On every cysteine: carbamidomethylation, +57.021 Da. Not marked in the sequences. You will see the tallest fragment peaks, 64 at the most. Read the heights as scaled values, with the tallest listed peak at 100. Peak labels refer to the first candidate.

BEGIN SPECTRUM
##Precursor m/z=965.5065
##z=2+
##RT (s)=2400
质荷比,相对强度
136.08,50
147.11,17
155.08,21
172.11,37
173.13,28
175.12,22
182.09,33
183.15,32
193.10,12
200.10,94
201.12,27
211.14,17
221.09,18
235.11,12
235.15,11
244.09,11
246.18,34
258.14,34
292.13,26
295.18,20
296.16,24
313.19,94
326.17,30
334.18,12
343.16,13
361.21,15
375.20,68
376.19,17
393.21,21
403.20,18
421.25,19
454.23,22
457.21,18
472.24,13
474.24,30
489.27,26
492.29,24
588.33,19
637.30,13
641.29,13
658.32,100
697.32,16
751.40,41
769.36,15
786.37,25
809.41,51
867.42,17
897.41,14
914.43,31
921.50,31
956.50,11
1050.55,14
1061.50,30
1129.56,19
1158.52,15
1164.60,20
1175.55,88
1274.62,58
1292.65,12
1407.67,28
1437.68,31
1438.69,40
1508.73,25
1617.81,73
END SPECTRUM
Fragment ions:
m/z 147.11: y1
m/z 246.18: y2
m/z 361.21: y3
m/z 489.27: y4
m/z 588.33: y5
m/z 751.40: y6
m/z 921.50: y8
m/z 1050.55: y9
m/z 1164.60: y10
m/z 1292.65: y11
m/z 1407.67: y12
m/z 1617.81: y14
m/z 809.41: y14^2
m/z 200.10: b2
m/z 313.19: b3
m/z 472.24: y4-NH3
m/z 182.09: b2-H2O
m/z 295.18: b3-H2O
m/z 296.16: b3-NH3
m/z 393.21: b4-NH3
m/z 172.11: a2
m/z 956.50: parent-H2O^2
m/z 183.15: int IP-CO
m/z 211.14: int IP
m/z 244.09: int DQ
m/z 326.17: int PLD
m/z 334.18: int GIY
m/z 343.16: int VQD
m/z 454.23: int PLDQ
m/z 697.32: int PLDQNE
m/z 136.08: Y immonium
Ranked matches:
1. QAIPLDQNEGIYVQDVK [firm]
Modifications: none | Calculated mass: 1928.9844 Da | Error: +7.3 ppm | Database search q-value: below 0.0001 | Protein's organism: Mus musculus | Observed mass: 1928.998 Da | Order taken from the database: Q1-A2, P4-L5, G10-I11

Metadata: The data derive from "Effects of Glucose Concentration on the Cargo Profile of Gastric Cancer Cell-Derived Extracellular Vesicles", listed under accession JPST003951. The sample was prepared from Mus musculus. Experimental condition: strain: GAN-KP gastric cancer cells; material: extracellular vesicles from conditioned medium. Cleavage enzyme: trypsin. Data acquired on Q Exactive.